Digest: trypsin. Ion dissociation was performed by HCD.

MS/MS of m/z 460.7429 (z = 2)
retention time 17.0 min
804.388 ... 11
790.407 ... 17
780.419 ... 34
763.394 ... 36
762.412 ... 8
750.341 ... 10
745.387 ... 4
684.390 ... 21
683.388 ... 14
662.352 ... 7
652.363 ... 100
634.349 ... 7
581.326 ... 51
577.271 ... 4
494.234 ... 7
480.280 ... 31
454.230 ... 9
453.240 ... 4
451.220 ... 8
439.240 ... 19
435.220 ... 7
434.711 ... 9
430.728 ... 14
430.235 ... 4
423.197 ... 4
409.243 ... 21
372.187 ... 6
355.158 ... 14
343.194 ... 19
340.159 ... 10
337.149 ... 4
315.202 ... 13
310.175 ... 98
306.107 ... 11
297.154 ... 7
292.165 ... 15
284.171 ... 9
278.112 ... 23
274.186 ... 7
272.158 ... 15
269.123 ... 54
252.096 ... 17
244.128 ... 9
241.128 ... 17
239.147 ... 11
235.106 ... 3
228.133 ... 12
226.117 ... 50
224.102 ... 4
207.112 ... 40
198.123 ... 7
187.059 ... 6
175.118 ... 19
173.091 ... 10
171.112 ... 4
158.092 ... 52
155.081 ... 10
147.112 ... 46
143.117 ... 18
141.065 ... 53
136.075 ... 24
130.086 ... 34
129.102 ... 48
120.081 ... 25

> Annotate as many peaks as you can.
147.112 (y1 +K); 310.175 (y2 +Y); 409.243 (y3 +V); 480.280 (y4 +A); 581.326 (y5 +T); 652.363 (y6 +A); 780.419 (y7 +Q); 141.065 (b1 +(+43.01)-P); 269.123 (b2 +Q); 340.159 (b3 +A); 129.102 (y1-H2O); 130.086 (y1-NH3); 292.165 (y2-H2O); 634.349 (y6-H2O); 762.412 (y7-H2O); 763.394 (y7-NH3); 252.096 (b2-NH3); 423.197 (b4-H2O); 494.234 (b5-H2O); 241.128 (a2); 143.117 (internal-AV-CO); 155.081 (internal-AT-H2O); 171.112 (internal-AV); 173.091 (internal-AT); 226.117 (internal-ATA-H2O); 244.128 (internal-ATA); 272.158 (internal-TAV); 343.194 (internal-ATAV); 372.187 (internal-QATA); 435.220 (internal-TAVY); 136.075 (immonium Y)

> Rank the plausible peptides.
(+43.01)-PQATAVYK (confident, 99%)